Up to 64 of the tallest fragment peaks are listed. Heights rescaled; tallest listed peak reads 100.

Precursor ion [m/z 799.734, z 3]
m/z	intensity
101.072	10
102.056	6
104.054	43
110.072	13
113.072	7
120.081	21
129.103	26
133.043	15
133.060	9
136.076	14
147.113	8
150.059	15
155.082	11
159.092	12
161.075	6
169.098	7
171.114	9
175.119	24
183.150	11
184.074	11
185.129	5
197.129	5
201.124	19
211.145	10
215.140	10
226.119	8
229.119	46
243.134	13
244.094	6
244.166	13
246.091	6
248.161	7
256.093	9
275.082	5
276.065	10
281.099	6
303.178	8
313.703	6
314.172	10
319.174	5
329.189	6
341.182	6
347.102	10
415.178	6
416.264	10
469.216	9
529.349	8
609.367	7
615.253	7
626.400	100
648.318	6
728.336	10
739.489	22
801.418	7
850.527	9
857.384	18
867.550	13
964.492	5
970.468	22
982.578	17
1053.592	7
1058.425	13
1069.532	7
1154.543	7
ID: C[Carbamidomethyl]GGPDKIEIVDC[Carbamidomethyl]ADQLPLLQR
Conf.: very strong, 99%
PTMs: carbamidomethylation on C1 and carbamidomethylation on C12 | Elemental formula: C101H169N29O34S2 | Monoisotopic mass: 2396.1828 Da | Matched intensity: 42% | Bond coverage: 15 of 20 | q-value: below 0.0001 | Protein match: Methyltransferase (NCU05301, Q7S8Z9) | Position in protein: 408-428 | Neutral mass: 2396.180 Da
Ion assignments:
m/z 175.12: y1
m/z 303.18: y2
m/z 416.26: y3
m/z 529.35: y4
m/z 626.40: y5
m/z 313.70: y5++
m/z 739.49: y6
m/z 867.55: y7
m/z 982.58: y8
m/z 1053.59: y9
m/z 275.08: b3
m/z 615.25: b6
m/z 728.34: b7
m/z 857.38: b8
m/z 970.47: b9
m/z 1069.53: b10
m/z 609.37: y5-NH3
m/z 850.53: y7-NH3
m/z 133.04: a1
m/z 341.18: int PDK
m/z 347.10: int DC[Carbamidomethyl]A
m/z 101.07: imm. Q
m/z 102.06: imm. E

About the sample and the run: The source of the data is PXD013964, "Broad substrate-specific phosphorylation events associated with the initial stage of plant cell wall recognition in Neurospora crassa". Derived from Neurospora crassa. Recorded for this sample: strain: FGSC 2489; genotype: wild type; medium: Vogel's salts, pre-grown on 2% sucrose; treatment: cellobiose; dose: 0.5%; time: 2 minute. Proteins were subjected to digestion with trypsin. Which instrument? Q Exactive.